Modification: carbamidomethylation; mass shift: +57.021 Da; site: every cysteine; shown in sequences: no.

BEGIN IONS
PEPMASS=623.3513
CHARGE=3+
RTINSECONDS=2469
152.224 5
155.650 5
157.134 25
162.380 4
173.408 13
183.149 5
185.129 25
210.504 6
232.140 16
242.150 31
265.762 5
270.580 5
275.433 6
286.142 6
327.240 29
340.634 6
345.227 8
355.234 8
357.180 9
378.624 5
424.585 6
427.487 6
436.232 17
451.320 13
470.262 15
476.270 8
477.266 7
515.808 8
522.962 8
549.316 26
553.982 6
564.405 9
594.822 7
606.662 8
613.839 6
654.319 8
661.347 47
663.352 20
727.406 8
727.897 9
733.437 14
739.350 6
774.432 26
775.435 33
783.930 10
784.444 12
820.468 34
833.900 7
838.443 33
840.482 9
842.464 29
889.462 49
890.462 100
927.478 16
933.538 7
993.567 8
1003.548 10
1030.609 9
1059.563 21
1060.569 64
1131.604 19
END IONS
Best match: LAPERDGVPISAILFGGR
Match confidence: 90%
Modified residues: none; Molecular formula: C84H138N24O24; Calculated monoisotopic mass: 1867.0316 Da; Backbone bonds with an ion: 7 of 17; Protein's organism: Ferrimicrobium acidiphilum; Precursor neutral mass: 1867.032 Da; Cleavage: one end was not made by the enzyme; Order not fixed by the main ion series: L1-A2, P3-V8, P9-I10, A12-I13, F15-G16, G17-R18
Peaks accounted for:
ion	m/z
y2	232.140
y4	436.232
y5	549.316
y7	733.437
y8	820.468
y10	1030.609
y10²⁺	515.808
y16²⁺	842.464
b2	185.129
b8	838.443
b12-H2O²⁺	594.822
a2	157.134
internal-PERDGV	654.319

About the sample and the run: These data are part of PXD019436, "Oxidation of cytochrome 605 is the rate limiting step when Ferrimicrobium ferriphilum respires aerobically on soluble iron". Species sampled: Ferrimicrobium acidiphilum DSM 19497. Protease: trypsin. MS instrument: Orbitrap Fusion | fragmentation: HCD.